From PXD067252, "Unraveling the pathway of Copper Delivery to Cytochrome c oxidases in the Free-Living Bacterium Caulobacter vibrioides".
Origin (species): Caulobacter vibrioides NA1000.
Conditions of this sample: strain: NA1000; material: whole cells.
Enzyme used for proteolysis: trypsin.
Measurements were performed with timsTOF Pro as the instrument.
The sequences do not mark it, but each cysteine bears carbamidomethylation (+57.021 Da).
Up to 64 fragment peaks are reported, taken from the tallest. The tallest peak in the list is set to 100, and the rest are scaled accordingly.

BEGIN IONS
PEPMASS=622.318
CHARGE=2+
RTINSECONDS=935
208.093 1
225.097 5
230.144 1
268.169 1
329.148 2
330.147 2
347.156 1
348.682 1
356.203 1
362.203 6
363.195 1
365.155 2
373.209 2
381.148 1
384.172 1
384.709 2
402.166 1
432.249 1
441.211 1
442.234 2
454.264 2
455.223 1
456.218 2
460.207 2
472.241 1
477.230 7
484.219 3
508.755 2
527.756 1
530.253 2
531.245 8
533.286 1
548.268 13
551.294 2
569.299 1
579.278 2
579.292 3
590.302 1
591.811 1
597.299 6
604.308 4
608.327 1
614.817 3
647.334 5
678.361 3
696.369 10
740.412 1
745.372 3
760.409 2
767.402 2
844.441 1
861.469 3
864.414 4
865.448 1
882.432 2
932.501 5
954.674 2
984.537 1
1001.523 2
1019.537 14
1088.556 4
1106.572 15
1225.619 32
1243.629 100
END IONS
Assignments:
362.203,y3+ +NTK
477.230,y4+ +D
548.268,y5+ +A
647.334,y6+ +V
861.469,y8+ +TL
932.501,y9+ +A
1019.537,y10+ +S
1106.572,y11+ +S
225.097,b2+ +HS
484.219,b5+ +SAT
597.299,b6+ +L
696.369,b7+ +V
767.402,b8+ +A
882.432,b9+ +D
460.207,y4-NH3+
530.253,y5-H2O+
531.245,y5-NH3+
844.441,y8-NH3+
1001.523,y10-H2O+
1088.556,y11-H2O+
365.155,b4-H2O+
579.292,b6-H2O+
678.361,b7-H2O+
864.414,b9-H2O+
456.218,a5+
1243.629,prec+
347.156,internal-SSAT
373.209,internal-SATL
Best candidate: HSSATLVADNTK (confidence 99%)
Modified residues: none
Chemical formula: C51H86N16O20
Calculated monoisotopic mass: 1242.6204 Da
Share of listed intensity explained: 73%
Bonds covered: 9 of 11
Precursor neutral mass: 1242.621 Da
Residues the ladder does not order: N10-K12